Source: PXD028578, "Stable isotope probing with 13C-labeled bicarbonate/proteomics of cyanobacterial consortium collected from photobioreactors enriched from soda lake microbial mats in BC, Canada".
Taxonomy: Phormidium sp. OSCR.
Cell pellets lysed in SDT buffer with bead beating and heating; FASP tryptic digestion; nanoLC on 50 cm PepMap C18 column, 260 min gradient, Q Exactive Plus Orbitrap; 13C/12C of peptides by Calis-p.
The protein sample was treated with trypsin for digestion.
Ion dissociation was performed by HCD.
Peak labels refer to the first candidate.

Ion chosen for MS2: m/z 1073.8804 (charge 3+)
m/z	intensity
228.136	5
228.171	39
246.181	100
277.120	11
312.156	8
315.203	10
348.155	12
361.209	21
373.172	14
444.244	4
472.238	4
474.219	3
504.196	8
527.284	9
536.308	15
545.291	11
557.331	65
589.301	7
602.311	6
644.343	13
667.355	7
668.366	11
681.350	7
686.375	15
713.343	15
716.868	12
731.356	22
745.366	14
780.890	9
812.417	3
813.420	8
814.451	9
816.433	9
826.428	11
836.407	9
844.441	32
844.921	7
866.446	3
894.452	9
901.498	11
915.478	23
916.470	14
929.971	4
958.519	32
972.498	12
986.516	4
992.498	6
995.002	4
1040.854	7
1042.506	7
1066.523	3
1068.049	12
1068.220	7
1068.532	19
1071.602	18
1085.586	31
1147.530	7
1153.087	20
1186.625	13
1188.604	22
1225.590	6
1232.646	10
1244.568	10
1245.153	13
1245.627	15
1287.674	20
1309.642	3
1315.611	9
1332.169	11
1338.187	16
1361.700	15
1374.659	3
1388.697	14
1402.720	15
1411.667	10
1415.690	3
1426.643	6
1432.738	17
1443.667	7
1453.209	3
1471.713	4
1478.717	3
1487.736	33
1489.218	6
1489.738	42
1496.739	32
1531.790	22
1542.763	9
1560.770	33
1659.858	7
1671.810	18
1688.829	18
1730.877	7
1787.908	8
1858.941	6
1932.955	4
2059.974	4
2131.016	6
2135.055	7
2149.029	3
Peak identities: no ion series assigned
Rank 1: no confident match
Precursor neutral mass: 3218.619 Da